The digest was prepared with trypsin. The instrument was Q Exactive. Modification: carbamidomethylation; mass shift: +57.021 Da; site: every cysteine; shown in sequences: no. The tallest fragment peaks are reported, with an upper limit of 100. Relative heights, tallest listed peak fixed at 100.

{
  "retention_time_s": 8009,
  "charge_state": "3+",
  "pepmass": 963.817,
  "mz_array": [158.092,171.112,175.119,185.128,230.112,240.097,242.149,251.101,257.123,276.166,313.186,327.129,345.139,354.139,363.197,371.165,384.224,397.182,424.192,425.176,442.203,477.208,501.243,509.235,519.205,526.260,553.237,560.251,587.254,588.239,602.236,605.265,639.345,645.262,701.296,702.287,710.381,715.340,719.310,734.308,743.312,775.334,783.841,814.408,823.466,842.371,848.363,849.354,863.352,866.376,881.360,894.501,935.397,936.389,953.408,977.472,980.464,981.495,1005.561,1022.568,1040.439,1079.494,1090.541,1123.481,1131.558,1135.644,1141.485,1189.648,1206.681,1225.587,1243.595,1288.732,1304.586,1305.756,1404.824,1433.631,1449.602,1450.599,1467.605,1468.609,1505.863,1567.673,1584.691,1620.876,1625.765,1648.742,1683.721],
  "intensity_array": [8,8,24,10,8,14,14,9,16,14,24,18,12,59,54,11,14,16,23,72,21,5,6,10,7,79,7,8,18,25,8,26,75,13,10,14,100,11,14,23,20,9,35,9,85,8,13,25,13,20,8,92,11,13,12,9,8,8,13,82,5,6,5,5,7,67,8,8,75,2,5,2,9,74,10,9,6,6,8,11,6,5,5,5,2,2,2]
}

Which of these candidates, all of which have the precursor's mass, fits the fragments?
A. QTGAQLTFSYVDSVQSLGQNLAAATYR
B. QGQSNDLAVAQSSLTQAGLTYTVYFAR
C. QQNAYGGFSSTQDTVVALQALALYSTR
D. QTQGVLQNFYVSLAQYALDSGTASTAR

Answer: C

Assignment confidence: very high
What each peak is: y6 at 710.381; y8 at 894.501; y7 at 823.466; y9 at 1022.568; y4 at 526.260; y11 at 1206.681; y5 at 639.345; y12 at 1305.756; b4-NH3 at 425.176; y10 at 1135.644; b3-NH3 at 354.139; y3 at 363.197; b5 at 605.265; b5-NH3 at 588.239; b8-NH3 at 849.354; int(ALQ) at 313.186; y1 at 175.119; b4-H2O at 424.192; b4 at 442.203; b8 at 866.376; b5-H2O at 587.254; int(TQD-H2O) at 327.129; b2 at 257.123; b7-NH3 at 702.287; int(LQ) at 242.149; y2 at 276.166; b2-NH3 at 240.097; b7 at 719.310; int(ALQA) at 384.224; b8-H2O at 848.363; b9-NH3 at 936.389; b6-NH3 at 645.262; int(TQD) at 345.139; b9 at 953.408; b9-H2O at 935.397; b14-H2O iso1 at 1468.609; b3 at 371.165; y4-NH3 at 509.235; b7-H2O at 701.296; int(AL) at 185.128; y13 at 1404.824; int(YS) at 251.101; y11-NH3 at 1189.648; int(VA) at 171.112; b14-H2O at 1467.605; int(TQ) at 230.112; y1-NH3 at 158.092; b11 at 1141.485; y14 at 1505.863; b10 at 1040.439; int(QNAY) at 477.208; b15 at 1584.691; b15-NH3 at 1567.673; b11-H2O at 1123.481; y12-NH3 at 1288.732